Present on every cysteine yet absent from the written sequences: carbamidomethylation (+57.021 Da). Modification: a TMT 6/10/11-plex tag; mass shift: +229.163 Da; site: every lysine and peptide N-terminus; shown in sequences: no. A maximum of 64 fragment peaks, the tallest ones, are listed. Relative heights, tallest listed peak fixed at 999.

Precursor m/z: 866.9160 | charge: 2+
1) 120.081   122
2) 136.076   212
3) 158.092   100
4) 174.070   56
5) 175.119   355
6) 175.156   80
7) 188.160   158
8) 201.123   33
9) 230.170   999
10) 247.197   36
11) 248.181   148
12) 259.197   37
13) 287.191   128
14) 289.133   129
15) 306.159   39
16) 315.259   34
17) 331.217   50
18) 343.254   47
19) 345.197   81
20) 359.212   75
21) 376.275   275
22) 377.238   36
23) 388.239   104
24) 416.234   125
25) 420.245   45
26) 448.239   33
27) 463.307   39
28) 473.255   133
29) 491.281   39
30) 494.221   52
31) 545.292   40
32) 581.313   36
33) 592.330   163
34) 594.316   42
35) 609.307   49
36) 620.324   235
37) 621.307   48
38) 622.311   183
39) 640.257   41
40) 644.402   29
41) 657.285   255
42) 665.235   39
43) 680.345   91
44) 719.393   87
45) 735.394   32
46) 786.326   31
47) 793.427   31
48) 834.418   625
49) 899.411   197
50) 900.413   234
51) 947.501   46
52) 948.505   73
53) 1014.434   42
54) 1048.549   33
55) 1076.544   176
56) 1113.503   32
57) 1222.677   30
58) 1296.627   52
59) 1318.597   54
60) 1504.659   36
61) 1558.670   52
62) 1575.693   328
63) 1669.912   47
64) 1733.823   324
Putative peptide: GEGFVDLEYGMMR (99%)
PTMs: only the fixed ones | Chemical formula: C73[13C]4H118N17[15N]O23S2 | Intensity explained: 60% | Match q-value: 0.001 | Precursor neutral mass: 1731.817 Da
Ions assigned: 120.081 imm. F, 136.076 imm. Y, 158.092 y1-NH3, 175.119 y1, 230.170 cleaved tag, 259.197 a1, 287.191 b1, 289.133 y2-NH3, 306.159 y2, 388.239 a2, 416.234 b2, 473.255 b3, 494.221 y4, 592.330 a4, 620.324 b4, 640.257 y5-NH3, 657.285 y5, 719.393 b5, 786.326 y6, 834.418 b6, 899.411 y7, 947.501 b7, 1014.434 y8, 1048.549 a8, 1076.544 b8, 1113.503 y9, 1296.627 b10

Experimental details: The digest was prepared with trypsin. The instrument used was Q Exactive. The software merged each recognised isotope cluster into one peak at charge 1.